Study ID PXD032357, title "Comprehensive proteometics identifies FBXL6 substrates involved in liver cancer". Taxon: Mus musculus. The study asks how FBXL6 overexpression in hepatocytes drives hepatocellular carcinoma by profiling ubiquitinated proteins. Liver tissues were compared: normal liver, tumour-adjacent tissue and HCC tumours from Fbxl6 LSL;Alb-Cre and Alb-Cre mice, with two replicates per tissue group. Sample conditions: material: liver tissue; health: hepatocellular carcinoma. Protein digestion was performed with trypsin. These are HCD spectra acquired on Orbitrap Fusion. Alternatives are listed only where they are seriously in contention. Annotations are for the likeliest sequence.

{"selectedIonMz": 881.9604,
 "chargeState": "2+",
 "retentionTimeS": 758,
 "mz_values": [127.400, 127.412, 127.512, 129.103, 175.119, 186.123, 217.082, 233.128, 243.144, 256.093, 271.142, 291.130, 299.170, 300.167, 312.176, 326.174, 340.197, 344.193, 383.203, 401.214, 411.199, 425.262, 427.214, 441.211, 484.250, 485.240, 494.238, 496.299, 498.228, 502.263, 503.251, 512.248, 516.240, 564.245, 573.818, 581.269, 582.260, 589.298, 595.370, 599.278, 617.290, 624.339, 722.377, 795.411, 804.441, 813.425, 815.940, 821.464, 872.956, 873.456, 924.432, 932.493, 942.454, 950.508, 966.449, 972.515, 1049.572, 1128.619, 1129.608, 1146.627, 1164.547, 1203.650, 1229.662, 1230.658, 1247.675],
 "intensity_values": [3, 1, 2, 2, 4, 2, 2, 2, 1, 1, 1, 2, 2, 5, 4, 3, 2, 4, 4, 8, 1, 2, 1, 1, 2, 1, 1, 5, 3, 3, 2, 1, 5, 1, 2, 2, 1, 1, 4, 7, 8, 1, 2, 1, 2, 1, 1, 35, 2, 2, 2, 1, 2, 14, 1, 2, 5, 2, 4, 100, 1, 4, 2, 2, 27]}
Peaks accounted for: {"175.119": "y1", "217.082": "b2", "256.093": "b3-H2O", "300.167": "internal GK(gg)", "312.176": "y2", "344.193": "internal K(gg)T", "383.203": "internal TGK(gg)-H2O", "401.214": "internal TGK(gg)", "425.262": "y3", "496.299": "y4", "498.228": "b4-H2O", "502.263": "internal TGK(gg)T", "516.240": "b4", "573.818": "y10++", "589.298": "a5", "595.370": "y5", "599.278": "b5-H2O", "617.290": "b5", "624.339": "y11++", "804.441": "y7-NH3", "815.940": "y14-NH3++", "821.464": "y7", "872.956": "prec-H2O++", "873.456": "prec-H2O++ M+1", "932.493": "y8-H2O", "942.454": "b8", "950.508": "y8", "1049.572": "y9", "1128.619": "y10-H2O", "1129.608": "y10-NH3", "1146.627": "y10", "1229.662": "y11-H2O", "1230.658": "y11-NH3", "1247.675": "y11"}
Sequence: DTGK(gg)TPVEPEVAIHR
Match probability: 99%
Close rivals: none
Theoretical neutral mass: 1761.9010 Da; Explained intensity: 84%; Backbone bonds with an ion: 11 of 14; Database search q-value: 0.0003; Measured neutral mass: 1761.906 Da